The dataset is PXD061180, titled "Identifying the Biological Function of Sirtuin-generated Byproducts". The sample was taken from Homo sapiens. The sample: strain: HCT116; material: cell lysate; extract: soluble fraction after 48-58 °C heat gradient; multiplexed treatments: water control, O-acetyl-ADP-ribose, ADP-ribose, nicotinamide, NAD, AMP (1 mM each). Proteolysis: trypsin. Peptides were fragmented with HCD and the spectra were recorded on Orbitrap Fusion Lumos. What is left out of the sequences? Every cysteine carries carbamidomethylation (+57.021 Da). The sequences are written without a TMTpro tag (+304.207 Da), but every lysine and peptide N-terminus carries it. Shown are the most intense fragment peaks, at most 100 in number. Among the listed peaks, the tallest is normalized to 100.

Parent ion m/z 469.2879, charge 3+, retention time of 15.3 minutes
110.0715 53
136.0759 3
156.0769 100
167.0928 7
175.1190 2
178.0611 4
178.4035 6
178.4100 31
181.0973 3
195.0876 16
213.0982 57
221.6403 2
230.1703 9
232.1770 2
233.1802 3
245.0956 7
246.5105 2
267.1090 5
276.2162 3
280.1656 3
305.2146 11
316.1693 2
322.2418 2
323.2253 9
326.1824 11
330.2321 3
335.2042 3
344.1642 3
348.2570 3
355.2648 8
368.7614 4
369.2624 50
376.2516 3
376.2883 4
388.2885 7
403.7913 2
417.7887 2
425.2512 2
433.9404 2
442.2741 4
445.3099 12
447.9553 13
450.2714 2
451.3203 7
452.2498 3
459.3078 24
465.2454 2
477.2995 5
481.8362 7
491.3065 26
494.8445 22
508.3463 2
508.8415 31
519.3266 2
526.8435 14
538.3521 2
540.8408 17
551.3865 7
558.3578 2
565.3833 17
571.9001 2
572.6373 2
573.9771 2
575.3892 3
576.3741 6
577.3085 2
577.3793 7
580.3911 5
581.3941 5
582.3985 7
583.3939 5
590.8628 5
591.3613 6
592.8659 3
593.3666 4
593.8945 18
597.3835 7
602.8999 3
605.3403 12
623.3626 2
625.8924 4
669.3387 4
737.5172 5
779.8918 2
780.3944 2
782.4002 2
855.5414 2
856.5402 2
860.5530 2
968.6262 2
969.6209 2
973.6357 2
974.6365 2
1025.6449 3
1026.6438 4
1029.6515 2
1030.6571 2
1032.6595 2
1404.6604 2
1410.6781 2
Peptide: KPM[+15.9949]VLGH (high)
Mods: oxidation on M3 | Molecular formula: C51[13C]14H110N12[15N]4O15S | Calculated monoisotopic mass: 1404.8408 Da | Precursor mass error: +0.7 ppm | Explained intensity: 49% | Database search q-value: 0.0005 | Order not shown by the fragments: none
Peak labels: y1 (156.0769), y2 (213.0982), y3 (326.1824), y4 (425.2512), y6 (669.3387), b1 (737.5172), b1(2+) (369.2624), b2(2+) (417.7887), b3(2+) (491.3065), b4(2+) (540.8408), b5(2+) (597.3835), b6(2+) (625.8924), y2-H2O (195.0876), y6-CH4SO (605.3403), precursor-CH4SO(3+) (447.9553), internal PM[+15.9949] (245.0956), internal PM[+15.9949]V (344.1642), immonium H (110.0715), whole tag (305.2146)